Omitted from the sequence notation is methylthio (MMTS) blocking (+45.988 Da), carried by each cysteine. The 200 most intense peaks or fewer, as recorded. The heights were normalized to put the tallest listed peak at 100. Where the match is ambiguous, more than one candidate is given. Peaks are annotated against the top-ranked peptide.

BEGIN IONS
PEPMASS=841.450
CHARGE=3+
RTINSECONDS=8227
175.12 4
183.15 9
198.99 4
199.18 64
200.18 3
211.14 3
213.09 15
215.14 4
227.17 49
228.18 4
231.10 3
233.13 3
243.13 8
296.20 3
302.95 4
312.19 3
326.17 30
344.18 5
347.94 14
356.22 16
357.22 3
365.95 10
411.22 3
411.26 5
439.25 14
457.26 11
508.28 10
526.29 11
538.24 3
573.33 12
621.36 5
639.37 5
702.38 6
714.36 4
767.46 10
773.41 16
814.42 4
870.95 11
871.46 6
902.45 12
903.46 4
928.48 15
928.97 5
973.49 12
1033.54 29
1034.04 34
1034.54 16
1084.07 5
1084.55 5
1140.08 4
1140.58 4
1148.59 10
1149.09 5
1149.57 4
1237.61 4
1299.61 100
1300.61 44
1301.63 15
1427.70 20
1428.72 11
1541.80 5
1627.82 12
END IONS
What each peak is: 175.12 = y1 | 183.15 = internal-PI-CO | 199.18 = a2 | 200.18 = a2 M+1 | 211.14 = internal-PI | 213.09 = internal-ET-H2O | 227.17 = b2 | 228.18 = b2 M+1 | 231.10 = internal-ET | 243.13 = y4-NH3^2 | 312.19 = internal-TPI | 326.17 = internal-PID | 344.18 = internal-LET | 356.22 = b3 | 357.22 = b3 M+1 | 439.25 = b4-H2O | 457.26 = b4 | 526.29 = internal-PIDLS | 573.33 = y5 | 639.37 = internal-PIDLSL | 702.38 = y6 | 714.36 = y13^2 | 773.41 = y7 | 814.42 = y15^2 | 870.95 = y16^2 | 871.46 = y16^2 M+1 | 902.45 = y8 | 903.46 = y8 M+1 | 928.48 = y17^2 | 928.97 = y17^2 M+1 | 973.49 = y9 | 1033.54 = y19^2 | 1034.04 = y19^2 M+1 | 1034.54 = y19^2 M+2 | 1084.07 = y20^2 | 1140.08 = y21-NH3^2 | 1140.58 = y21-NH3^2 M+1 | 1148.59 = y21^2 | 1149.09 = y21^2 M+1 | 1299.61 = y12 | 1300.61 = y12 M+1 | 1301.63 = y12 M+2 | 1427.70 = y13 | 1627.82 = y15
Suggested sequence: LLETPIDLSLKPNDAEAEAEVVR (confident, 99%)
PTMs: none
Formula: C110H184N28O39
Matched intensity: 86%
Bond coverage: 14 of 22
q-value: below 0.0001
Protein's organism: Saccharomyces cerevisiae
Residues whose order the peaks leave open: P5-I6, S9-L10, P12-D14, A19-V22

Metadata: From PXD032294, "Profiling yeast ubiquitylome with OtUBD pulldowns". Organism(s): Saccharomyces cerevisiae. Conditions of this sample: material: whole cell lysate, affinity pulldown eluate; medium: YPD; time: mid-exponential phase. Digested with trypsin. The data come from Q Exactive.